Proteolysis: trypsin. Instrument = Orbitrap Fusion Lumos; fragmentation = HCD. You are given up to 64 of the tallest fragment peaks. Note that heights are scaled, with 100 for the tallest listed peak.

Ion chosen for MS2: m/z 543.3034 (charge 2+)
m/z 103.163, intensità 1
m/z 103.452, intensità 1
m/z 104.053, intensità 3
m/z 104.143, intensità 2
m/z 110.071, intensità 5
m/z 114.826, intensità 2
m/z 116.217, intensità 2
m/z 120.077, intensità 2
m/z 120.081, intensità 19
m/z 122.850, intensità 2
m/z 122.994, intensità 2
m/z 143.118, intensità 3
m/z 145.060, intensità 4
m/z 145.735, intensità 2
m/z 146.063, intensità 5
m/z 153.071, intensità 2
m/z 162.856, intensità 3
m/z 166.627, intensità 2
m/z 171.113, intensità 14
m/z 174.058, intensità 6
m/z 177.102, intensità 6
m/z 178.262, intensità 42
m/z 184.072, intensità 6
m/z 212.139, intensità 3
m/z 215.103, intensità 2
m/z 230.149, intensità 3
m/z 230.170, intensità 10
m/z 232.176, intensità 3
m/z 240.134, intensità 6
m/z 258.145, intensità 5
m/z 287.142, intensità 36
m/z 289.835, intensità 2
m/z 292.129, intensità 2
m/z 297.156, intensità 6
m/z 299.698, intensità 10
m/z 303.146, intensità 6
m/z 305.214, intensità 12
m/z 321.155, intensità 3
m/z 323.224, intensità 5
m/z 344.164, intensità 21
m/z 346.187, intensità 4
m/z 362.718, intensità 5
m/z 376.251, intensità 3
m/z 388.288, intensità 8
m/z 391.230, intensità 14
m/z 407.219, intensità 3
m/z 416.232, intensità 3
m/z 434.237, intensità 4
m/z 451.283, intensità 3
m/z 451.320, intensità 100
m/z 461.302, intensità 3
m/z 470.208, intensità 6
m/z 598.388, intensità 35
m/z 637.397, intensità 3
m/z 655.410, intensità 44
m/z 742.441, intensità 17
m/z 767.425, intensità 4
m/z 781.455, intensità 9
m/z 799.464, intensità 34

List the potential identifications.
(ac)-MLGSGFK(tmtpro) (confident)

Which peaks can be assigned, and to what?
104.053 = M immonium, 120.081 = F immonium, 143.118 = internal LG-CO, 145.060 = internal GS, 146.063 = a1, 171.113 = internal LG, 174.058 = b1, 240.134 = internal LGS-H2O, 258.145 = internal LGS, 287.142 = b2, 292.129 = internal SGF, 305.214 = tag ion, 344.164 = b3, 362.718 = y4-H2O 2+, 391.230 = y5-H2O 2+, 451.320 = y1, 470.208 = b5-H2O, 598.388 = y2, 637.397 = y3-H2O, 655.410 = y3, 742.441 = y4, 781.455 = y5-H2O, 799.464 = y5

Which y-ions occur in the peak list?
y1, y2, y3, y4 and y5.